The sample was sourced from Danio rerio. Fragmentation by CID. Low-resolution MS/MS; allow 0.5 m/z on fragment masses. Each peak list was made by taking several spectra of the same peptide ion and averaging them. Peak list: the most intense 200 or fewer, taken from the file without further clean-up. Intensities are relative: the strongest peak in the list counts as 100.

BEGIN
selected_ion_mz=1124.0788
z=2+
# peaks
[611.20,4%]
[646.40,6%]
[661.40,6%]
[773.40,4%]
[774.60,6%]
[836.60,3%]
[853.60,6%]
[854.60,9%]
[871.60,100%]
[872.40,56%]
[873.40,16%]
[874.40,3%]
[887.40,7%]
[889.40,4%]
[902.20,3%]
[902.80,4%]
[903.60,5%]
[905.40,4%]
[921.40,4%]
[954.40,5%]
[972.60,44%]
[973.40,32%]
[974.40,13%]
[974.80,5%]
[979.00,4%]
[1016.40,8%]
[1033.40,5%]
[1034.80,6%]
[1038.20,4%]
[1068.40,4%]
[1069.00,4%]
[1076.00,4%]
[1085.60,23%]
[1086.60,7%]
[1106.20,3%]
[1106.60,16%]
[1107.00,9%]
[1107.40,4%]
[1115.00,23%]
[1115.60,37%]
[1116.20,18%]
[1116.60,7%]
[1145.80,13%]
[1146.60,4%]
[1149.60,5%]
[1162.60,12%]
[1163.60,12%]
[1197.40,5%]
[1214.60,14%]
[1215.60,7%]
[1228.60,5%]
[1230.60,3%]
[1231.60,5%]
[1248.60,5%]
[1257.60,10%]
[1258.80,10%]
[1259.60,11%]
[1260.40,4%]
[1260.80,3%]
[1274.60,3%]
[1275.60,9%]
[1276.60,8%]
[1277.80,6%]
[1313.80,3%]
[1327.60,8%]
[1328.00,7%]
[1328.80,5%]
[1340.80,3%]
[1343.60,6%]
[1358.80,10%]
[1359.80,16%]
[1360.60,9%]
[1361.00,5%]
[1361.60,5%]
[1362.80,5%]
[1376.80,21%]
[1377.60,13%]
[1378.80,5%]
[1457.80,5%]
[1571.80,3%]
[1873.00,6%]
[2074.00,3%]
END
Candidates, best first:
* QYLSGELELELTPQGTLAER, probability 0.90
Modified residues: none; Calculated mass: 2246.1430 Da; Order not shown by the fragments: Q1-E8, P13-Q14, G15-L17, A18-R20
Interpreted peaks: y6 (646.40) | y8 (871.60) | y9 (972.60) | y10 (1085.60) | y11 (1214.60) | y12 (1327.60) | b9 (1033.40) | b10 (1162.60) | b11 (1275.60) | b12 (1376.80) | b17 (1873.00) | y8-H2O (853.60) | y8-NH3 (854.60) | b6-NH3 (661.40) | b7-H2O (773.40) | b8-NH3 (903.60) | b9-NH3 (1016.40) | b11-H2O (1257.60) | b11-NH3 (1258.80) | b12-H2O (1358.80) | b12-NH3 (1359.80) | precursor-H2O^2+ (1115.00) | y8 M+1 (872.40) | y9 M+1 (973.40) | y10 M+1 (1086.60) | y11 M+1 (1215.60) | b11 M+1 (1276.60)